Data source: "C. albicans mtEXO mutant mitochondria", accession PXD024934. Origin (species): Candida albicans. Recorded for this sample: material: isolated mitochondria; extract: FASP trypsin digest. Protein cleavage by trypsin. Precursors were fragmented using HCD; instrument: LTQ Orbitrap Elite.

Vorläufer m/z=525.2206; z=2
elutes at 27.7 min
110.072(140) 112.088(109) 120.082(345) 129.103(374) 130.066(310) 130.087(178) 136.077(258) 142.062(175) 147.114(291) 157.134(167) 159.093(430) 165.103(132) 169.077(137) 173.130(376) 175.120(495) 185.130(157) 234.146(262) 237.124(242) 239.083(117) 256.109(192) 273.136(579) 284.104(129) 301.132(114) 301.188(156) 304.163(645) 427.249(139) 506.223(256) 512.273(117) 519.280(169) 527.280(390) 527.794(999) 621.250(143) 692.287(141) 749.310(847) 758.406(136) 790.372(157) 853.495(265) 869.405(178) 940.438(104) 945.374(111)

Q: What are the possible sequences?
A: NWGADSDER
Conf.: confident, 99%

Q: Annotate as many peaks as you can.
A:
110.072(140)[none] 112.088(109)[imm(R-NH3)] 120.082(345)[none] 129.103(374)[none] 130.066(310)[none] 130.087(178)[none] 136.077(258)[none] 142.062(175)[none] 147.114(291)[none] 157.134(167)[none] 159.093(430)[imm(W)] 165.103(132)[none] 169.077(137)[none] 173.130(376)[none] 175.120(495)[y1+] 185.130(157)[none] 234.146(262)[none] 237.124(242)[none] 239.083(117)[none] 256.109(192)[none] 273.136(579)[a2+] 284.104(129)[b2-NH3+] 301.132(114)[b2+] 301.188(156)[none] 304.163(645)[y2+] 427.249(139)[none] 506.223(256)[y4+] 512.273(117)[none] 519.280(169)[none] 527.280(390)[none] 527.794(999)[none] 621.250(143)[y5+] 692.287(141)[y6+] 749.310(847)[y7+] 758.406(136)[none] 790.372(157)[none] 853.495(265)[none] 869.405(178)[none] 940.438(104)[none] 945.374(111)[none]

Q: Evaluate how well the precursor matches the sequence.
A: Since the calculated m/z is 525.2178, the error works out to +5.4 ppm.

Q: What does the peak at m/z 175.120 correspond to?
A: m/z 175.120 represents y1+, namely the last residue (R), charge 1+.